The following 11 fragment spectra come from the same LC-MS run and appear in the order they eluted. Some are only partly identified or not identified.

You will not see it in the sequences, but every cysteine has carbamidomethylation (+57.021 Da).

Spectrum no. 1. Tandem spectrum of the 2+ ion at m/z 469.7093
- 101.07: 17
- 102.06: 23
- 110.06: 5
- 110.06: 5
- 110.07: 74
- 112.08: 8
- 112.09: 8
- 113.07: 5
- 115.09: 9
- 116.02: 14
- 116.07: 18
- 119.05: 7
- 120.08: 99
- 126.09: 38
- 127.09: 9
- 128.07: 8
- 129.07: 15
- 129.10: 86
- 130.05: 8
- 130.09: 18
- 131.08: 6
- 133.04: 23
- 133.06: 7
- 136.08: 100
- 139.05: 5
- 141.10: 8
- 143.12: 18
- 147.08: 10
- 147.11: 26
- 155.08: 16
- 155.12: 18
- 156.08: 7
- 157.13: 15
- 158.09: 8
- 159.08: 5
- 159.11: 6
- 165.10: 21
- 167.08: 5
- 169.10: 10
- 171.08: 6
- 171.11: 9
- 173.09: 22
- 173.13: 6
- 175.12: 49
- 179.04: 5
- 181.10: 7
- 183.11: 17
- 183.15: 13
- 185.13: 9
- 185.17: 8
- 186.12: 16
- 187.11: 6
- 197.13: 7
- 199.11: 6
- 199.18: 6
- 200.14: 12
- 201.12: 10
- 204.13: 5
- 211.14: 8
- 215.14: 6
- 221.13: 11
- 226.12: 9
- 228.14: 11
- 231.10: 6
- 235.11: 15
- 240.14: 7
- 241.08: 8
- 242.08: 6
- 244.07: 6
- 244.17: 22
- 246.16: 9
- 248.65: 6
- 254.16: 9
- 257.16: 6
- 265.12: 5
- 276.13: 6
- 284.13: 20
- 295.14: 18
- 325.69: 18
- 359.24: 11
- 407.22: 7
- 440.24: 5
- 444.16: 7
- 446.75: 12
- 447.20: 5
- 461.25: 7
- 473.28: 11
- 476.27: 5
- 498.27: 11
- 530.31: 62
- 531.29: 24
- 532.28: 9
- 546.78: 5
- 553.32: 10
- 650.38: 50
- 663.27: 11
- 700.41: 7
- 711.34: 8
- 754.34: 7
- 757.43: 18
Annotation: -
Suggested sequence: no peptide assigned
Observed mass: 937.404 Da

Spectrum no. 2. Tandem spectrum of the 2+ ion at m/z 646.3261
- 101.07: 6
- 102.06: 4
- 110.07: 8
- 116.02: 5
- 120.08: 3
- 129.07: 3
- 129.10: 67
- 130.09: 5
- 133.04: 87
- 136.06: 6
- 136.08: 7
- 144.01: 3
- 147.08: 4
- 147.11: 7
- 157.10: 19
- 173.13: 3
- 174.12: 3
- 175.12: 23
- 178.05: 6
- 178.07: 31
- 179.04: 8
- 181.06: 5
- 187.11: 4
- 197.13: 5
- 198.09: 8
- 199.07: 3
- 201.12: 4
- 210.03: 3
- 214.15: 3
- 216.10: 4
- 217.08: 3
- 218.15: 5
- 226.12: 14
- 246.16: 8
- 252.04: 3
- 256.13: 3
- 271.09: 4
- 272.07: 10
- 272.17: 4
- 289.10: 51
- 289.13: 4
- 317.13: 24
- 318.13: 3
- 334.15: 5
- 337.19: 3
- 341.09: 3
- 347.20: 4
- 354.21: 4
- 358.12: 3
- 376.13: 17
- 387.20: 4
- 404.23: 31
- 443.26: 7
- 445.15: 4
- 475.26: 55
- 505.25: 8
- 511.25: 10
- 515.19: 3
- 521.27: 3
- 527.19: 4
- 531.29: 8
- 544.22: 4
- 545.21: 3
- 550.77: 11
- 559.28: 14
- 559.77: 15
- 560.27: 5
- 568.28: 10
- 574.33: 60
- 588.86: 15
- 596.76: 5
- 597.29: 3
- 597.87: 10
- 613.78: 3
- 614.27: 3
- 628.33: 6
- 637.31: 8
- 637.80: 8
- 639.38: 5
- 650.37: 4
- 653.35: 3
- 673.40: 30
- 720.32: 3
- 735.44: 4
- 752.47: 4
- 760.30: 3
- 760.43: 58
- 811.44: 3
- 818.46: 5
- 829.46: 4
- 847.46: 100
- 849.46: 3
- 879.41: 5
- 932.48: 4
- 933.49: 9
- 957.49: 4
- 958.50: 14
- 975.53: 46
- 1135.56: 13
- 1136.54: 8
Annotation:
- y1 +R, 175.12
- y2 +A, 246.16
- y3 +T, 347.20
- y4 +G, 404.23
- y5 +A, 475.26
- y6 +V, 574.33
- y7 +V, 673.40
- y8 +S, 760.43
- y9 +S, 847.46
- y10 +Q, 975.53
- y11 +C, 1135.56
- y11 2+, 568.28
- b2 +GV, 157.10
- b3 +C, 317.13
- y4-NH3, 387.20
- y9-H2O, 829.46
- y10-NH3, 958.50
- y11-H2O 2+, 559.28
- a2, 129.10
- a3, 289.13
- AG internal, 129.07
- SV internal, 187.11
- QS-H2O internal, 198.09
- QS internal, 216.10
- CQ internal, 289.10
- CQS-H2O internal, 358.12
- CQS internal, 376.13
- imm Q, 101.07
- imm C(cam), 133.04
- y11-H2O 2+ iso1, 559.77
Suggested sequence: GVCQSSVVAGTAR (0.99)
PTMs: only the fixed ones; Formula: C51H90N18O19S; Bond coverage: 11 of 12; Observed mass: 1290.638 Da

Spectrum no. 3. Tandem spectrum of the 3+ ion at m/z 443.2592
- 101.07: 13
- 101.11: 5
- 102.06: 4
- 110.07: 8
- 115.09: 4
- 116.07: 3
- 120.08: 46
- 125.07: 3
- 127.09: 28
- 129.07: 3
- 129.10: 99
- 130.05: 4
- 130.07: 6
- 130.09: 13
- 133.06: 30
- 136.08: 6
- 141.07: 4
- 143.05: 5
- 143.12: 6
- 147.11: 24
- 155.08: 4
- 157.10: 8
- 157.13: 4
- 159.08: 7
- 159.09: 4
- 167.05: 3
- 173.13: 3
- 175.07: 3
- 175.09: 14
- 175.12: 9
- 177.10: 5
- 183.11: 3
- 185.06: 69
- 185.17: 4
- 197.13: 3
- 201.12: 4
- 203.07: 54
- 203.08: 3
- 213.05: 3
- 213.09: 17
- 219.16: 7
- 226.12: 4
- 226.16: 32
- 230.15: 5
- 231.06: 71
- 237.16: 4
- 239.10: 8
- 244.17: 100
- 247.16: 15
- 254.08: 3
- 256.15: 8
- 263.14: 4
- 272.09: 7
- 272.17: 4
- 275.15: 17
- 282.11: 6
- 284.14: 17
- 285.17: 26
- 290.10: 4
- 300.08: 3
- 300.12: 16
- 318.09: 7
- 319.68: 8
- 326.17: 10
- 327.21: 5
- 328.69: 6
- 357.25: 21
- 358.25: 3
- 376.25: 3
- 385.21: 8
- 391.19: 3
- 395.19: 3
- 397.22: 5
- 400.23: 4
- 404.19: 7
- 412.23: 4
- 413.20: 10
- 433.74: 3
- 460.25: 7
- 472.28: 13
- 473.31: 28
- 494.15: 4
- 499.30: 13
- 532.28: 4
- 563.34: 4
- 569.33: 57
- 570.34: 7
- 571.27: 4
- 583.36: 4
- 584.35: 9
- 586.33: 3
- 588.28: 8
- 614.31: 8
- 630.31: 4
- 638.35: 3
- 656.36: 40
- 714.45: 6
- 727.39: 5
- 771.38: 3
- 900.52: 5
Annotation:
- y1 +K, 147.11
- y3 +KT, 376.25
- y4 +P, 473.31
- y4 2+, 237.16
- y6 +IQ, 714.45
- y7 +W, 900.52
- y8 2+ +P, 499.30
- y9 2+ +K, 563.34
- b2 +AM, 203.08
- b5 +KPW, 614.31
- b6 +I, 727.39
- y1-H2O, 129.10
- y1-NH3, 130.09
- y2-H2O, 230.15
- y2-NH3 2+, 116.07
- y3-H2O, 358.25
- y5-H2O, 583.36
- y5-NH3, 584.35
- a2, 175.09
- imm Q, 101.07
- imm K, 101.11
- imm W, 159.09
Suggested sequence: AMKPWIQPKTK (0.90)
PTMs: none; Formula: C62H102N16O14S; Bond coverage: 8 of 10; Observed mass: 1326.756 Da
Likely interfering peptide: DDSPDLPK, charge 2, m/z 443.71; its peaks: b2 231.06, y2 244.17, b3 318.09, y3 357.25, y4 472.28, y5 569.33, y6 656.36

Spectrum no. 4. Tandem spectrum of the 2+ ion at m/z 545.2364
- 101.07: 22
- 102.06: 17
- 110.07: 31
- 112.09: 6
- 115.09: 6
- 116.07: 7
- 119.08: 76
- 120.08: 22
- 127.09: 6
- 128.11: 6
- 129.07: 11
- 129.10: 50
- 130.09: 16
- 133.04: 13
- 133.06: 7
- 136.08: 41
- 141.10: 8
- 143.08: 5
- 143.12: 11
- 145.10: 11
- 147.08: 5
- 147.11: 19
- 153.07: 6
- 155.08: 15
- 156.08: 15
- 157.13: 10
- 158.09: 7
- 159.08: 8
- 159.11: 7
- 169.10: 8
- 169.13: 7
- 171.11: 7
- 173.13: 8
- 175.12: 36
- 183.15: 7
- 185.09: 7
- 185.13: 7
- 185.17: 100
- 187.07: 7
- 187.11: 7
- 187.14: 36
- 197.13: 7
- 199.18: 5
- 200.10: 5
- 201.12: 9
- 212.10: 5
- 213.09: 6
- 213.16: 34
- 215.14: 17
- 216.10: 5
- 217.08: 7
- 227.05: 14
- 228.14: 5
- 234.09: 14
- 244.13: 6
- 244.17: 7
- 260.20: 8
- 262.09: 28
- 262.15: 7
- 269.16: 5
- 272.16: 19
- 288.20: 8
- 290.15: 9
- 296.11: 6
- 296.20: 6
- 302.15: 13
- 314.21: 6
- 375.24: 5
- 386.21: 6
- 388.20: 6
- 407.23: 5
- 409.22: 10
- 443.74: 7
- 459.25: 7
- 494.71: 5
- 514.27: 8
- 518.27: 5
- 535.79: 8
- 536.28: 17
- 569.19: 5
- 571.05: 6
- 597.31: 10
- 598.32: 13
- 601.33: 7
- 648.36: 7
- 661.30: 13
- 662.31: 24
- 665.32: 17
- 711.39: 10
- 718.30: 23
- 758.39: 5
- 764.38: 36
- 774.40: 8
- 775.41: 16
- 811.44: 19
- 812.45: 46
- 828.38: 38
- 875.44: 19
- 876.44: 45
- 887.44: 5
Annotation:
- y1 +K, 147.11
- y2 +L, 260.20
- y3 +M[Oxidation], 407.23
- y4 +E, 536.28
- y5 +E, 665.32
- y6 +Y, 828.38
- y7 2+ +C, 494.71
- b2 +TC, 262.09
- y1-H2O, 129.10
- y1-NH3, 130.09
- y4-H2O, 518.27
- y6-CH4SO, 764.38
- a2, 234.09
- imm E, 102.06
- imm C(cam), 133.04
- imm Y, 136.08
Suggested sequence: TCYEEM[Oxidation]LK (0.90)
PTMs: oxidation on M6; Formula: C45H72N10O17S2; Bond coverage: 7 of 7; Observed mass: 1088.458 Da

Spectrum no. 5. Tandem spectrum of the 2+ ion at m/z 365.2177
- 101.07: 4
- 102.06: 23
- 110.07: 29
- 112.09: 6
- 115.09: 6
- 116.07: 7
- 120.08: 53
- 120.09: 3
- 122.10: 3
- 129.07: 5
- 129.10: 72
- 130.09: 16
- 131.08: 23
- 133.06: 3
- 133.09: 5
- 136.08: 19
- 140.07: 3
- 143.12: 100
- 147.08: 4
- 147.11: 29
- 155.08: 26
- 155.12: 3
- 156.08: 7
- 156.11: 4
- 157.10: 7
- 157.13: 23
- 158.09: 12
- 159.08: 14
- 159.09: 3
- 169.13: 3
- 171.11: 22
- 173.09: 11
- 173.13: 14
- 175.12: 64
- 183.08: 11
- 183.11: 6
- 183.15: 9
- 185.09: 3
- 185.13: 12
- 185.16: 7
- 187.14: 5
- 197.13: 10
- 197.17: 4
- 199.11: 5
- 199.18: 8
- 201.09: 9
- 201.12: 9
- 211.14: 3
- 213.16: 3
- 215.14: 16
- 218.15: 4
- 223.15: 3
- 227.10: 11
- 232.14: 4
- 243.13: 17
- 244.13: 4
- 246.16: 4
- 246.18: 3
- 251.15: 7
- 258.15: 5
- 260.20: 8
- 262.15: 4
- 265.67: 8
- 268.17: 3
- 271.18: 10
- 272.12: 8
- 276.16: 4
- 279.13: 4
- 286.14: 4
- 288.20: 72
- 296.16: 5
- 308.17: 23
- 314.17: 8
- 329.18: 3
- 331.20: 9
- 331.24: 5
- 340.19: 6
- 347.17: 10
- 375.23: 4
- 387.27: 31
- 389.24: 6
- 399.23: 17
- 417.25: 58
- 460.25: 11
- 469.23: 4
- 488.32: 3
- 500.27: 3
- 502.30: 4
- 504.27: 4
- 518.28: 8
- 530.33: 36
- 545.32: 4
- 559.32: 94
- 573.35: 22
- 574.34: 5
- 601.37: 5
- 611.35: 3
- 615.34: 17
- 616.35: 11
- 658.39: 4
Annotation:
- y1 +R, 175.12
- y2 +L, 288.20
- y3 +V, 387.27
- y4 +D, 502.30
- y5 +G, 559.32
- y6 +V, 658.39
- b2 +AV, 171.11
- y1-NH3, 158.09
- y2-NH3, 271.18
- a2, 143.12
- VGD internal, 272.12
- imm R-NH3, 112.09
Suggested sequence: AVGDVLR (0.95)
PTMs: none; Formula: C31H56N10O10; Bond coverage: 6 of 6; Observed mass: 728.421 Da

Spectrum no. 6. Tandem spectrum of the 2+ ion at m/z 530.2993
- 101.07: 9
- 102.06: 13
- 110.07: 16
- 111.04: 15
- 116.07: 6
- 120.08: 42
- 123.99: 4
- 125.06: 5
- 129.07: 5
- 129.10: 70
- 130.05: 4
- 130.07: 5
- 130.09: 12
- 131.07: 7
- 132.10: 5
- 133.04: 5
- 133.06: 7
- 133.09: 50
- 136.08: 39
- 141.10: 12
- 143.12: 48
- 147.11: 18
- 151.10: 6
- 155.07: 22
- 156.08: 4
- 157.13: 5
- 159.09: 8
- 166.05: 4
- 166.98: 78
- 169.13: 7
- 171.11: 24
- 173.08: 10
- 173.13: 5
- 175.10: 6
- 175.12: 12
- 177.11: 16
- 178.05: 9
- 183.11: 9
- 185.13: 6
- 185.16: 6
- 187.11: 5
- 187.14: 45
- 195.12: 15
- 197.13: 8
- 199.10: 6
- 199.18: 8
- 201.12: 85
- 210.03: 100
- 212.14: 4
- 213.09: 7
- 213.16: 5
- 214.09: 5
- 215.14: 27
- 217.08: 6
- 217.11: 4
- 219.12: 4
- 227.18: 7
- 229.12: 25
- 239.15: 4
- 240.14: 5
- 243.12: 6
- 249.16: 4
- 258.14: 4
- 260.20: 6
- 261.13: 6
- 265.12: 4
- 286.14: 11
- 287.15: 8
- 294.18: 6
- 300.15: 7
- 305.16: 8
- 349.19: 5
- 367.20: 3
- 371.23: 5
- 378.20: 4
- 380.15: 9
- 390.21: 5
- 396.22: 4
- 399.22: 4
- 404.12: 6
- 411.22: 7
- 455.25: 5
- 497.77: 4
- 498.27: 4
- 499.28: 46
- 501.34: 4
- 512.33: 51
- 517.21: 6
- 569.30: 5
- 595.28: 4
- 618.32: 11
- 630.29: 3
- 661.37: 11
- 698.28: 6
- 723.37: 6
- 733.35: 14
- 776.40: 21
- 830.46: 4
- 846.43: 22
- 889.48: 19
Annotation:
- y1 +K, 147.11
- y2 +L, 260.20
- y5 +AGI, 501.34
- y6 +C, 661.37
- y7 +D, 776.40
- y8 +I, 889.48
- b2 +AV, 171.11
- b4 +ID, 399.22
- b6 +CA, 630.29
- y1-H2O, 129.10
- y1-NH3, 130.09
- a2, 143.12
- a4, 371.23
- imm C(cam), 133.04
Suggested sequence: AVIDCAGILK (0.90)
PTMs: only the fixed ones; Formula: C46H82N12O14S; Bond coverage: 7 of 9; Observed mass: 1058.584 Da
Likely interfering peptide: TLLDIDNTR, charge 2, m/z 530.79; its peaks: y1 175.12, b2 215.14, y3 390.21, y5 618.32, y6 733.35, y7 846.43

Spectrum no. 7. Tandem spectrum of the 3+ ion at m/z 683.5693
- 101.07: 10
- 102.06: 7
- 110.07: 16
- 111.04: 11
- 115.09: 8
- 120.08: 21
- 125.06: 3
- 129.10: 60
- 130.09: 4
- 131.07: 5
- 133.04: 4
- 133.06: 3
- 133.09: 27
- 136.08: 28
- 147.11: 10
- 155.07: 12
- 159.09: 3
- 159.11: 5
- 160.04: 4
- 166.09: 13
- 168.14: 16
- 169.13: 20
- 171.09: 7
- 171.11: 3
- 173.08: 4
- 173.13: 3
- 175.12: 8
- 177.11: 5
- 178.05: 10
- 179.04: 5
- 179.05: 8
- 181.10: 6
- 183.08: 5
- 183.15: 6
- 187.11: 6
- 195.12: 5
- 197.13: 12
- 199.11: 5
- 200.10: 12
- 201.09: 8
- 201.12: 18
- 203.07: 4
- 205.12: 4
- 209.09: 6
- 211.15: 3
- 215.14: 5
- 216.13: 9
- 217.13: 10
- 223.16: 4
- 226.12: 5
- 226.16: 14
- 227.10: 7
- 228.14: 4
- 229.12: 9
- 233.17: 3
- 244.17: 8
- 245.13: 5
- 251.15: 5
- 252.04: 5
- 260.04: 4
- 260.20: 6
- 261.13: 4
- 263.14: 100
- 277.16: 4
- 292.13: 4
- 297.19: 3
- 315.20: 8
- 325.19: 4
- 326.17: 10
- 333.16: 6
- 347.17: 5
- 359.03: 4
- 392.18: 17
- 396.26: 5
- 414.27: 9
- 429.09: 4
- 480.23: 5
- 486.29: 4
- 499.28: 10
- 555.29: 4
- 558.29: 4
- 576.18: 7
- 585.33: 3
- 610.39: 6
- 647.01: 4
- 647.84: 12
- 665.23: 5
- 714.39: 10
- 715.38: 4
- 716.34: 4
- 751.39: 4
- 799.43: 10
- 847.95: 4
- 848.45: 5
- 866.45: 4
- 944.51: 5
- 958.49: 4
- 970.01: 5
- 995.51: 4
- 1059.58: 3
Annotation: -
Suggested sequence: none found
Observed mass: 2047.686 Da

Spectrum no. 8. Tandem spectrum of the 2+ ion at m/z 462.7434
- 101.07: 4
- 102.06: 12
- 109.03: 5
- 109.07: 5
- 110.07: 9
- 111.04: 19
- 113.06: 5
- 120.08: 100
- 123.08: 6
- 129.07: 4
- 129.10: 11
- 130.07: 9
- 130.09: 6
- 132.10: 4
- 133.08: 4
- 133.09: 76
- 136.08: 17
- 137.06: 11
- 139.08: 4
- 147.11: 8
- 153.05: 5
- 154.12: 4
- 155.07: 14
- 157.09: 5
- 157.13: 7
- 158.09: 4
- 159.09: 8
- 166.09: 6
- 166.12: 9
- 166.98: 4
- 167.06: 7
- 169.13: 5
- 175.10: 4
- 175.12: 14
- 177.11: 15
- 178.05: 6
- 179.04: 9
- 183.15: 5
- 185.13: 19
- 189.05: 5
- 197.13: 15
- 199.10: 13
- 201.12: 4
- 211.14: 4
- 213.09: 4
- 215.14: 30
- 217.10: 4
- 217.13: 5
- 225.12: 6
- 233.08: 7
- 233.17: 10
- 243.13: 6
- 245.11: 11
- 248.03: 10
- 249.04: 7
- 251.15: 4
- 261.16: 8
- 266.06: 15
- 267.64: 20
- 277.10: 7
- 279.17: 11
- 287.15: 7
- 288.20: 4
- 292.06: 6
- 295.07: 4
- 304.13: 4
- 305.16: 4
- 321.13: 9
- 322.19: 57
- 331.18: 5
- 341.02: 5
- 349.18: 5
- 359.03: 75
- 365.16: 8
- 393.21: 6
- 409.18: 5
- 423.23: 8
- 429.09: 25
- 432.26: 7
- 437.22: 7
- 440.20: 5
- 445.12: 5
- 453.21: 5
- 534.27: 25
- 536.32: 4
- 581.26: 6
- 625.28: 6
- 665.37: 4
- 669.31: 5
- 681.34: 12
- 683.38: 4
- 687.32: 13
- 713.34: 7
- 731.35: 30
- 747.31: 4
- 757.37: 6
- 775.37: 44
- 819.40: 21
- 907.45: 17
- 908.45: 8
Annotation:
- y1 +R, 175.12
- y2 +F, 322.19
- y3 +T, 423.23
- b2 +TI, 215.14
- y1-NH3, 158.09
- y2-NH3, 305.16
- b2-H2O, 197.13
- imm F, 120.08
Suggested sequence: TITADTFR (0.30)
Observed mass: 923.472 Da

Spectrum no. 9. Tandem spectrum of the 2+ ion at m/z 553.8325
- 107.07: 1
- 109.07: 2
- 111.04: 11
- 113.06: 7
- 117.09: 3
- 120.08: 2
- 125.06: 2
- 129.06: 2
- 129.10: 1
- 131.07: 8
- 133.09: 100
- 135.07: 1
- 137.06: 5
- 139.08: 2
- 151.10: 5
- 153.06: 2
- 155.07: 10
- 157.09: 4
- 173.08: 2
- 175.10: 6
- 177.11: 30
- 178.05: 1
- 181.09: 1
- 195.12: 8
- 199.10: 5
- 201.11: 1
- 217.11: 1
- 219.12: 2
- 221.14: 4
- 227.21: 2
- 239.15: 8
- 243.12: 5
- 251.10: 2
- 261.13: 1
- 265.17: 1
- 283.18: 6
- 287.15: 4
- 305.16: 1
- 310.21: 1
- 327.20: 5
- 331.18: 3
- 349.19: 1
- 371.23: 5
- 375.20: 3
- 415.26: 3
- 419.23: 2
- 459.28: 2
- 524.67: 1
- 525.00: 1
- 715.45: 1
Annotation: -
Suggested sequence: unassigned
Observed mass: 1105.650 Da

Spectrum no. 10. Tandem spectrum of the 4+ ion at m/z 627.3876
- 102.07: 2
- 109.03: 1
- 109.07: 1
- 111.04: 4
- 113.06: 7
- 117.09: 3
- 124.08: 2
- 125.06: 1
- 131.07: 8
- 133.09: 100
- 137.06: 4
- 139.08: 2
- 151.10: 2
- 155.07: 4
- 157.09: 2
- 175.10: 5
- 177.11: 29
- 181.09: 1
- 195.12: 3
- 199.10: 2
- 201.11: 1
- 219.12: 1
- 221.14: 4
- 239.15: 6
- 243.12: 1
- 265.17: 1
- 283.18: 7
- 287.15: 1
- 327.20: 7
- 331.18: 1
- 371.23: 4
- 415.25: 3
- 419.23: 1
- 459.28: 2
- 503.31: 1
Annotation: -
Suggested sequence: no confident match
Observed mass: 2505.521 Da

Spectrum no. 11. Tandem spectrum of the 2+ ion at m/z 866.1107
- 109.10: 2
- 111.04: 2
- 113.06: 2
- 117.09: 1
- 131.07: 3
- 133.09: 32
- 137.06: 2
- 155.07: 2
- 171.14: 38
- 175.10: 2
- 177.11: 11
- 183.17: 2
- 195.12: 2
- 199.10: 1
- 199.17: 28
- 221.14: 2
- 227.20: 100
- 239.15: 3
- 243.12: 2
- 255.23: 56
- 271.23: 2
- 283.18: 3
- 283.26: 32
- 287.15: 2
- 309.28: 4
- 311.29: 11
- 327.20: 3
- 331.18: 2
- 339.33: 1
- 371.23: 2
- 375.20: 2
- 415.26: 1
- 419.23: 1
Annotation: -
Suggested sequence: none found
Observed mass: 1730.207 Da

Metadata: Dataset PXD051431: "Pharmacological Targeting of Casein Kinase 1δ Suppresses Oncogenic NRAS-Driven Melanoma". Taxonomy: Homo sapiens. Sample conditions: strain: SK-MEL-103; material: cells; treatment: bait: empty vector (FLAG-S); extract: tandem affinity purification (anti-FLAG then S-protein). For digestion, trypsin was used. The peptide ions were fragmented by HCD; the mass spectrometer was Q Exactive.